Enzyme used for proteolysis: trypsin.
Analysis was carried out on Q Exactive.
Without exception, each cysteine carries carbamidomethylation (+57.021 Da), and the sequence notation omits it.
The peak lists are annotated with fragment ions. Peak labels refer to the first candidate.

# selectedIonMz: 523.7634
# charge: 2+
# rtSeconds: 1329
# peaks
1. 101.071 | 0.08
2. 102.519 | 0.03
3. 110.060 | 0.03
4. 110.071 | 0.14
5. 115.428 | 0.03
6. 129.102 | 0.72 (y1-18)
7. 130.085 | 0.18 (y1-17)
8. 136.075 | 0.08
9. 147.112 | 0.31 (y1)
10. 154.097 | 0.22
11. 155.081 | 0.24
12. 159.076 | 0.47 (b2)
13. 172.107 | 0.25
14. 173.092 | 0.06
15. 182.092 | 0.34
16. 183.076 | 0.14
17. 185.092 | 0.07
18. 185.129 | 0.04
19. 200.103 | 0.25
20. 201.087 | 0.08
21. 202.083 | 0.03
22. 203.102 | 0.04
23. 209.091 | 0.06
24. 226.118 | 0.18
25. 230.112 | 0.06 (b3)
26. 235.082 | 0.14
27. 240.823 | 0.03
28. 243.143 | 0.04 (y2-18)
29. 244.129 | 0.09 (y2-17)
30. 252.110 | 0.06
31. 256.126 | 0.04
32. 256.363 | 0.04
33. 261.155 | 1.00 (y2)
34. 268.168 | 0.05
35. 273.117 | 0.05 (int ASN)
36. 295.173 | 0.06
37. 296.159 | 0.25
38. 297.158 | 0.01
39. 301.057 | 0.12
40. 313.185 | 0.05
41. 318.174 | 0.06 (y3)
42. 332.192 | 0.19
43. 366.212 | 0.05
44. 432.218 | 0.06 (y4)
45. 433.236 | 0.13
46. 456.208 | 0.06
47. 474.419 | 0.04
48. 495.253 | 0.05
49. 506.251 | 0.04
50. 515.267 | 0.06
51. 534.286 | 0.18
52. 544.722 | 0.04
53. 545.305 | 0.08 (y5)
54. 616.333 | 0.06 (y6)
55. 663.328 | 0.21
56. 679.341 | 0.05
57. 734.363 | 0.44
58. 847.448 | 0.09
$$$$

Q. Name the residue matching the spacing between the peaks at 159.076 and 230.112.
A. Delta = 71.036; match: alanine (A) (residue mass 71.037).

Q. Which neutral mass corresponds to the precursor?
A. 1045.512 Da [(m/z − 1.00728) × 2].

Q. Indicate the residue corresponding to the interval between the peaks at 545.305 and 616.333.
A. Spacing 71.028 -> alanine (A), residue mass 71.037.

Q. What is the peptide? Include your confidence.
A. {"SAASNALNGNK": "99%"}
Likely also present: QALAETTANK/2 at m/z 523.78, with b2 200.103, b3 313.185, y3 332.192, y4 433.236, y5 534.286, y6 663.328, y7 734.363, y8 847.448